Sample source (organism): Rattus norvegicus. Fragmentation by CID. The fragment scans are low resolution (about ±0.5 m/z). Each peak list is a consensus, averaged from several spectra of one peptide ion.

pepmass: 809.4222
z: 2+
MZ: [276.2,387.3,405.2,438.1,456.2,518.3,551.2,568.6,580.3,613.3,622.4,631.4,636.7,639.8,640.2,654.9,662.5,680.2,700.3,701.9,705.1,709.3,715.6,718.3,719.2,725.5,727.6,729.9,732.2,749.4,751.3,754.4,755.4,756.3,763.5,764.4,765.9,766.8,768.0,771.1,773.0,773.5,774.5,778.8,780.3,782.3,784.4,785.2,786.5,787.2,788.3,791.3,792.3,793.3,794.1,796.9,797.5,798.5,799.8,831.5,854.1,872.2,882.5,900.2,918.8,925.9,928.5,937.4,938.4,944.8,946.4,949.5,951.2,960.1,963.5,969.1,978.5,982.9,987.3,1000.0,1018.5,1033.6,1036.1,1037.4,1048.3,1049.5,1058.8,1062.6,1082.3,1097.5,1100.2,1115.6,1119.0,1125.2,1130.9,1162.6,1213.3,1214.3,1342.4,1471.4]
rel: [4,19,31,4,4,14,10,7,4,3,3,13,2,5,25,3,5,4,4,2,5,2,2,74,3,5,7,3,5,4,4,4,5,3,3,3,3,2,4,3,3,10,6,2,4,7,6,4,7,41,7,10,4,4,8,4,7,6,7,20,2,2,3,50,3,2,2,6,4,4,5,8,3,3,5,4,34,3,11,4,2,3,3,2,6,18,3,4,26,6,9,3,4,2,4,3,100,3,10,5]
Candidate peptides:
1) Q[-17.0265]GADTLAFISLLEEK (99%)
PTMs: cyclisation to pyroglutamate on Q1 | Elemental formula: C73H116N16O25 | Calculated monoisotopic mass: 1616.8298 Da | Bonds covered: 9 of 14 | Residues whose order the peaks leave open: Q1-T5, E14-K15
Fragment ions: 276.2 [y_2]; 405.2 [y_3]; 438.1 [b_5-H2O]; 456.2 [b_5]; 518.3 [y_4]; 551.2 [b_6-H2O]; 613.3 [y_5-H2O]; 631.4 [y_5]; 640.2 [b_7]; 700.3 [y_6-H2O]; 718.3 [y_6]; 719.2 [y_6 iso1]; 787.2 [b_8]; 788.3 [b_8 iso1]; 831.5 [y_7]; 900.2 [b_9]; 978.5 [y_8]; 987.3 [b_10]; 1049.5 [y_9]; 1082.3 [b_11-H2O]; 1100.2 [b_11]; 1162.6 [y_10]; 1213.3 [b_12]; 1214.3 [b_12 iso1]; 1342.4 [b_13]